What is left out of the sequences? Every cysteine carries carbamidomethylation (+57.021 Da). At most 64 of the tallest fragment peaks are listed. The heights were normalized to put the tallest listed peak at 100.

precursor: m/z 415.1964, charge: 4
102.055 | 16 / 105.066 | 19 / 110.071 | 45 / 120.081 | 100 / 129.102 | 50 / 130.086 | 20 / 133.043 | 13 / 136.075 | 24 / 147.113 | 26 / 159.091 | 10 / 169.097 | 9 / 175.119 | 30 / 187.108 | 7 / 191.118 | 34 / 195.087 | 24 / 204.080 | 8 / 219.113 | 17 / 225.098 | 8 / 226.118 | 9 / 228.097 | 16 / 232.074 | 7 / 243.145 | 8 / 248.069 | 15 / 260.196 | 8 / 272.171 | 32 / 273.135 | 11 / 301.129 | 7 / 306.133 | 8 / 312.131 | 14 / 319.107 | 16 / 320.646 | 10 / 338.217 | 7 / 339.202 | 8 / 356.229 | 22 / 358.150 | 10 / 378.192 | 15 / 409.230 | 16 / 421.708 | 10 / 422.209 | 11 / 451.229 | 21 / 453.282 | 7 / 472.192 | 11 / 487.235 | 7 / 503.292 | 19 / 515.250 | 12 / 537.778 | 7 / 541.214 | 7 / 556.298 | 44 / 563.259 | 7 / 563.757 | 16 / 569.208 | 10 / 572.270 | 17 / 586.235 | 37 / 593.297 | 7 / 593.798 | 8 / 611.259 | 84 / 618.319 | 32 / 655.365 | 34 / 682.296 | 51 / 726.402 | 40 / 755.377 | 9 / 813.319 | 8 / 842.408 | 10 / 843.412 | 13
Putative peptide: GHYNNVSCAVFHPR, 99%
Mods: only the fixed ones
Formula: C72H104N24O20S
Theoretical neutral mass: 1656.7579 Da
Explained intensity: 40%
Protein match: Coatomer subunit alpha (COPA, P53621)
Neutral mass: 1656.756 Da
Order not shown by the fragments: G1-H2, S7-C8
What each peak is: 110.071 immonium H, 120.081 immonium F, 133.043 immonium C(cam), 136.075 immonium Y, 175.119 y1, 195.087 b2, 272.171 y2, 319.107 internal-SCA, 358.150 b3, 409.230 y3, 472.192 b4, 487.235 y8(2+), 556.298 y4, 569.208 b5-NH3, 586.235 b5, 655.365 y5, 726.402 y6

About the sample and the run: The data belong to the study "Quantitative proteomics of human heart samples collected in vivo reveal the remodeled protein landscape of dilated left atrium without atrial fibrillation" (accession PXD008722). The sample material stems from Homo sapiens. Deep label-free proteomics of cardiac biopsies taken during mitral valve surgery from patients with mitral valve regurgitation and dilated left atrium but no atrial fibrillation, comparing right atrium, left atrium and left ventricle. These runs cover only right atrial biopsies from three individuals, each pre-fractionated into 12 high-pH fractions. Recorded for this sample: material: right atrium biopsy; clinical group: mitral valve regurgitation; fraction: 8. Proteolysis was carried out with trypsin. Measured on Q Exactive (HCD).